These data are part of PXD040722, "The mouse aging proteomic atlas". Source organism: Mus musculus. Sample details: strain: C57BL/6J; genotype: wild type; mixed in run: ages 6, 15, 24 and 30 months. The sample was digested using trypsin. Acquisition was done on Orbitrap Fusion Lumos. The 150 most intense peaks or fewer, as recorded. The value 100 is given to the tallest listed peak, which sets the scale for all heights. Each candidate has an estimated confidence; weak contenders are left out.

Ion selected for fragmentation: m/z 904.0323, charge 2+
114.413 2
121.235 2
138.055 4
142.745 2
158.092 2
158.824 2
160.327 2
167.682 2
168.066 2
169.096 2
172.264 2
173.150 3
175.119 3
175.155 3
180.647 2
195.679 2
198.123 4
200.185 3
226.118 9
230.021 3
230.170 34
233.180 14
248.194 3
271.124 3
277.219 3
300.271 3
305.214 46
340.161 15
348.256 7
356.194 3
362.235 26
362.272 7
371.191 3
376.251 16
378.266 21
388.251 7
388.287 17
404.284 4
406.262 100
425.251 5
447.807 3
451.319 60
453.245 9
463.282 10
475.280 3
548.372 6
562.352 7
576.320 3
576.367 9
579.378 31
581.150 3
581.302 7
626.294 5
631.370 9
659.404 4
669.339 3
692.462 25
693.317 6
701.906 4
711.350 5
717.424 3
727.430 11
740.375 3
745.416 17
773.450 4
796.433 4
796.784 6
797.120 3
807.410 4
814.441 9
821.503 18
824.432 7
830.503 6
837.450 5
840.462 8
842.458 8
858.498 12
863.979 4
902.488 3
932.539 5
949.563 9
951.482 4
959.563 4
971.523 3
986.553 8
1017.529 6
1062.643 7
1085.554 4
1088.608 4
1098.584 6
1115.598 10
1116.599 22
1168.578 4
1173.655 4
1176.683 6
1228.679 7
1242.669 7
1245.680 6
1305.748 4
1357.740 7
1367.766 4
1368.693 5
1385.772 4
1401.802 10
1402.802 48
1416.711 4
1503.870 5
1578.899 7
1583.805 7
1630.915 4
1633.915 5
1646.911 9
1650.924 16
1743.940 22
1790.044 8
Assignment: (tmtpro)-TPQNLQELQK(tmtpro)
Confidence in the match: 0.99
PTMs: a TMTpro tag on the N-terminus and a TMTpro tag on K10; Molecular formula: C67[13C]14H137N17[15N]4O24; Precursor error: +0.2 ppm; Explained intensity: 45%; Cleavages seen: 8 of 9; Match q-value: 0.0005; Protein: Indolethylamine N-methyltransferase (Inmt, P40936); Organism: Mus musculus; Neutral mass: 1806.050 Da
Annotated peaks:
451.319: y1 +K(tmtpro)
579.378: y2 +Q
692.462: y3 +L
821.503: y4 +E
949.563: y5 +Q
475.280: y5(2+)
1062.643: y6 +L
1176.683: y7 +N
1401.802: y9 +PQ
406.262: b1 +(tmtpro)-T
631.370: b3 +PQ
745.416: b4 +N
858.498: b5 +L
986.553: b6 +Q
1115.598: b7 +E
1228.679: b8 +L
562.352: y2-17
932.539: y5-17
1098.584: b7-17
378.266: a1
717.424: a4
830.503: a5
340.161: internal-PQN
356.194: internal-QNL
371.191: internal-LQE
453.245: internal-PQNL
581.302: internal-PQNLQ
305.214: cleaved tag